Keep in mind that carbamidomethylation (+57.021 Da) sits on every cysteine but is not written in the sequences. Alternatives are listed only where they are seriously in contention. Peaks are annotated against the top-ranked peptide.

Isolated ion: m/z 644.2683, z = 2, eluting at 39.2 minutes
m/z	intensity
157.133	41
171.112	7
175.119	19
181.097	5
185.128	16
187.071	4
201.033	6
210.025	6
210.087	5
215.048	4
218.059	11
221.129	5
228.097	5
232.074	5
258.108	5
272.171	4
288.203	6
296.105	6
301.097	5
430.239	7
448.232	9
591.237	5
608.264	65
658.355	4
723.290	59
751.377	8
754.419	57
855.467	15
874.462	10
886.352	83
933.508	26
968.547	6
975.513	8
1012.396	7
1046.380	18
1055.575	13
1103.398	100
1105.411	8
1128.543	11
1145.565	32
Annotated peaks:
* 175.119 = y1+
* 288.203 = y2+
* 448.232 = y3+
* 608.264 = y4+
* 723.290 = y5+
* 886.352 = y6+
* 1046.380 = y7+
* 1103.398 = y8+
* 185.128 = b2+
* 591.237 = y4-NH3+
* 157.133 = a2+
* 171.112 = LG internal
* 218.059 = GC internal
Match: ALGCYDCCIR
Certainty: confident, 99%
Not ruled out: none
Modified residues: only the fixed ones; Elemental formula: C51H82N16O17S3; Monoisotopic mass: 1286.5206 Da; Precursor error: +1.1 ppm; Share of listed intensity explained: 61%; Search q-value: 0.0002; Precursor neutral mass: 1286.522 Da; Stretches of unproven order: A1-L2

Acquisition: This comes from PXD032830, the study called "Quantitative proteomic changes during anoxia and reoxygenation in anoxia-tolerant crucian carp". The study asks how the proteome of the anoxia-tolerant crucian carp responds to anoxia and reoxygenation. Brain, heart and liver from fish kept in normoxia, five days of anoxia, or five days of anoxia plus one day of reoxygenation (six fish per group) were analysed by label-free proteomics. Sample conditions: organism: Carassius carassius. Digested with trypsin. Mass spectrometer used: Q Exactive.